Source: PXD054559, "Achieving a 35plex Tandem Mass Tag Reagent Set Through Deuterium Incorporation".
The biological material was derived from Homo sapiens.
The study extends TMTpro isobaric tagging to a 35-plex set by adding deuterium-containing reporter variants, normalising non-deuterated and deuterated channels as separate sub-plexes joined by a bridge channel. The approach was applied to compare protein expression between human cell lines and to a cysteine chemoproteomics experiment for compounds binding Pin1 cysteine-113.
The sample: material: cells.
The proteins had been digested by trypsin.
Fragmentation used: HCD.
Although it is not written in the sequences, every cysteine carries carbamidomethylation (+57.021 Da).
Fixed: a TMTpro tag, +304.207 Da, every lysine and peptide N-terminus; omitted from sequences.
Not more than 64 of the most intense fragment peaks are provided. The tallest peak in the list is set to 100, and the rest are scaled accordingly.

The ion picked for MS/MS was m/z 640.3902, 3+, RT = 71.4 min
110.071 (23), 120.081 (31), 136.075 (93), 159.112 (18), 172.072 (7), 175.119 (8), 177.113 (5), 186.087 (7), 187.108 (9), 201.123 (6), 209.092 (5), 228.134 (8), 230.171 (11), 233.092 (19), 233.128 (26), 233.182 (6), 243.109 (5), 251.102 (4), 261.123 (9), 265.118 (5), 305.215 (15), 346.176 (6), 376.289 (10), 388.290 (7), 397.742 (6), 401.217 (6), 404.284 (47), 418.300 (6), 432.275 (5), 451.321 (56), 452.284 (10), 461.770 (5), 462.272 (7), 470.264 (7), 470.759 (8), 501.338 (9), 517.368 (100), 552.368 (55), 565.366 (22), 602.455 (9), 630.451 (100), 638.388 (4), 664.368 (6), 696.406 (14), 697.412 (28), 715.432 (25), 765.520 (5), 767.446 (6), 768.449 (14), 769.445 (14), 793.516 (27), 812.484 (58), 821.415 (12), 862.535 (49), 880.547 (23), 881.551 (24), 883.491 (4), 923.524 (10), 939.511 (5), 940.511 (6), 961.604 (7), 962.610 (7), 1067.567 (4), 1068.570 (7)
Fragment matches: [(630.451, "b(3)"), (517.368, "b(2)"), (136.075, "Y immonium"), (812.484, "y(4)"), (451.321, "y(1)"), (552.368, "y(2)"), (862.535, "b(5)-H2O"), (404.284, "b(1)"), (793.516, "b(4)"), (233.128, "PY-CO internal"), (715.432, "y(3)"), (881.551, "b(5) M+1"), (880.547, "b(5)"), (233.092, "YS-H2O internal"), (159.112, "SV-CO internal"), (305.215, "whole tag"), (923.524, "y(5)-NH3"), (376.289, "a(1)"), (261.123, "PY internal"), (187.108, "SV internal"), (602.455, "a(3)"), (228.134, "VQ internal"), (962.610, "b(6)-H2O M+1"), (961.604, "b(6)-H2O"), (397.742, "y(4)-H2O++"), (461.770, "y(5)-H2O++"), (265.118, "YT internal"), (765.520, "a(4)"), (251.102, "YS internal")]
Candidates:
1) VLIYSVQPYTK (99%)
Modified residues: only the fixed ones
Formula: C79[13C]14H149N15[15N]4O23
Monoisotopic mass: 1918.1425 Da
Mass error: +3.3 ppm
Source protein: Signal transducer and activator of transcription 2 (STAT2, P52630)
Position in protein: 623-633
Neutral mass: 1918.149 Da
Residues whose order the peaks leave open: V6-Q7